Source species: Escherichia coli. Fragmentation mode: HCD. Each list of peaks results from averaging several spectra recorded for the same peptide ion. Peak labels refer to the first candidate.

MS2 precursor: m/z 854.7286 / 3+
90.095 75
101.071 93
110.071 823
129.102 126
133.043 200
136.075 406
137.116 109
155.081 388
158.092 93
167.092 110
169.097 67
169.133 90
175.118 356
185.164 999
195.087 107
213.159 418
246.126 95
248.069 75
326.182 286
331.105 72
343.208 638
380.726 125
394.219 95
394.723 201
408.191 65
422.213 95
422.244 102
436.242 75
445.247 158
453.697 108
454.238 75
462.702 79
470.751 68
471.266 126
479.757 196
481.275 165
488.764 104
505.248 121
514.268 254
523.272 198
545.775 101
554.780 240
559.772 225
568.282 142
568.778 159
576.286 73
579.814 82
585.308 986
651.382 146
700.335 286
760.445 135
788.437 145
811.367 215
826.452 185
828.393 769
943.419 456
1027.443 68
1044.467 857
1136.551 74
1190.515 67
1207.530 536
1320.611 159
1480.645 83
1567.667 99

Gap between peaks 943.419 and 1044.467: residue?
The gap is 101.048, which matches threonine (T), residue mass 101.048.

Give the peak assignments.
m/z 175.118: y1
m/z 343.208: y3
m/z 471.266: y4
m/z 585.308: y5
m/z 700.335: y6
m/z 828.393: y7
m/z 943.419: y8
m/z 1044.467: y9
m/z 1207.530: y10
m/z 1320.611: y11
m/z 1480.645: y12
m/z 1567.667: y13
m/z 213.159: b2
m/z 158.092: y1-NH3
m/z 326.182: y3-NH3
m/z 454.238: y4-NH3
m/z 568.282: y5-NH3
m/z 811.367: y7-NH3
m/z 1027.443: y9-NH3
m/z 481.275: b6-CH4SO
m/z 651.382: b8-CH4SO
m/z 788.437: b9-CH4SO
m/z 185.164: a2
m/z 167.092: internal-GH-CO
m/z 169.097: internal-PA
m/z 195.087: internal-GH
m/z 248.069: internal-SC(+57.02)
m/z 101.071: immonium Q
m/z 110.071: immonium H
m/z 133.043: immonium C(cam)
m/z 136.075: immonium Y

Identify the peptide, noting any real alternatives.
- LVAM(+15.99)GGIGHT(+42.01)SC(+57.02)LYTDQDNQPAR (prob. 98%)

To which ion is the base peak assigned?
What appears at m/z 185.164 is a2, namely the first 2 residues (LV), charge 1+, minus CO.

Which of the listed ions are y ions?
y1, y3, y4, y5, y6, y7, y8, y9, y10, y11, y12 and y13.

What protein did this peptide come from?
Bifunctional aldehyde-alcohol dehydrogenase AdhE (adhE, P0A9Q7), residues 359 to 381.

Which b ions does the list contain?
b2.